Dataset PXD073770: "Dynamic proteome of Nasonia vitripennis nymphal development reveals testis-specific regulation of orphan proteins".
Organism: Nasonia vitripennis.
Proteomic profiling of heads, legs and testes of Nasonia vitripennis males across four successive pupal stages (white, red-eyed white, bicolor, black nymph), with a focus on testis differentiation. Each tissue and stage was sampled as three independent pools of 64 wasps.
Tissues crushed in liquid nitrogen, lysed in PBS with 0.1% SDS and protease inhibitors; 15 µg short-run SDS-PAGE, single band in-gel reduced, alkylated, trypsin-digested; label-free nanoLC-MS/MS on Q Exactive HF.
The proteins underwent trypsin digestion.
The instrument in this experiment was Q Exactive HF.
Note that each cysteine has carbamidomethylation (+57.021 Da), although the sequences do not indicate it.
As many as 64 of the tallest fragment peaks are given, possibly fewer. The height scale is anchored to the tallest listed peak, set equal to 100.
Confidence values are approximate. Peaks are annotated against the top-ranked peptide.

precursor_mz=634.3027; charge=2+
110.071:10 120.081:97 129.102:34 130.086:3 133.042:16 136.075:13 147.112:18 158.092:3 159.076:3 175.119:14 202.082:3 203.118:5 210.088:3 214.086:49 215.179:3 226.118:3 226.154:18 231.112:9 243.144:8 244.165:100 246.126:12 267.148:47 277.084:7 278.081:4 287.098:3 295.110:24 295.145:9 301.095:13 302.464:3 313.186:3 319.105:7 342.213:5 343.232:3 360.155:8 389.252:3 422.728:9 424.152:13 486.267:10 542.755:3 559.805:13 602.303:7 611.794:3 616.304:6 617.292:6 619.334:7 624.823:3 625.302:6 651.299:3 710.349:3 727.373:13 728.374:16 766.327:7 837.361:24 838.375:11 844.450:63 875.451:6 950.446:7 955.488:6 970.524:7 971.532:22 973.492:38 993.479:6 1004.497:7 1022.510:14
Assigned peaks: 175.119: y1, 389.252: y3, 619.334: y5, 844.450: y7, 422.728: y7^2, 973.492: y8, 295.110: b2, 424.152: b3, 158.092: y1-17, 955.488: y8-18, 231.112: b2-64, 360.155: b3-64, 602.303: prec-64^2, 625.302: prec-18^2, 120.081: Imm-F
Best candidate: FM[Oxidation]EPQTETIR, 99%
Molecular formula: C54H86N14O19S
Monoisotopic mass: 1266.5914 Da
Explained intensity: 34%
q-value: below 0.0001
From protein: Ferritin (100122197, A0A7M7R1Q0)
Organism: Nasonia vitripennis
Measured neutral mass: 1266.591 Da
Apparently also in the isolation window: GTCIADEYDPK (2+, m/z 634.78): 147.112: y1, 159.076: b2, 244.165: y2, 319.105: b3, 651.299: y5, 766.327: y6, 837.361: y7, 950.446: y8